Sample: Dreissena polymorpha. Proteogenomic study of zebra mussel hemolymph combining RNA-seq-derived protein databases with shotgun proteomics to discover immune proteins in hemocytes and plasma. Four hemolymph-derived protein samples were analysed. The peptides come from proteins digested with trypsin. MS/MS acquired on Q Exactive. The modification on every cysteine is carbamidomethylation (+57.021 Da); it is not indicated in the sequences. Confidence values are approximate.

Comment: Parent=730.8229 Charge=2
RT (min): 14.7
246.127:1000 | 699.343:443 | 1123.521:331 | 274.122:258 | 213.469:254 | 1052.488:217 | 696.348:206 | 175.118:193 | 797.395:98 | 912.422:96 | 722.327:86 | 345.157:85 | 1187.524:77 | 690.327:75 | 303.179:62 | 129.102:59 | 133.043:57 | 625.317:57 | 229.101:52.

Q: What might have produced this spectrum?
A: CIAGM[+15.9949]DTAGGHAQR [confident]

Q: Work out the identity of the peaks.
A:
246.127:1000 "a2" | 699.343:443 "n/a" | 1123.521:331 "y12-CH4SO" | 274.122:258 "b2" | 213.469:254 "n/a" | 1052.488:217 "y11-CH4SO" | 696.348:206 "y7" | 175.118:193 "y1" | 797.395:98 "y8" | 912.422:96 "y9" | 722.327:86 "n/a" | 345.157:85 "b3" | 1187.524:77 "y12" | 690.327:75 "n/a" | 303.179:62 "y2" | 129.102:59 "n/a" | 133.043:57 "a1" | 625.317:57 "y6" | 229.101:52 "n/a".

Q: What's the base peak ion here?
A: m/z 246.127 is assigned as a2, that is, the first 2 residues (CI), charge 1+, minus CO.

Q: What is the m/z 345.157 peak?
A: At m/z 345.157 the ion is b3, which denotes the first 3 residues (CIA), charge 1+.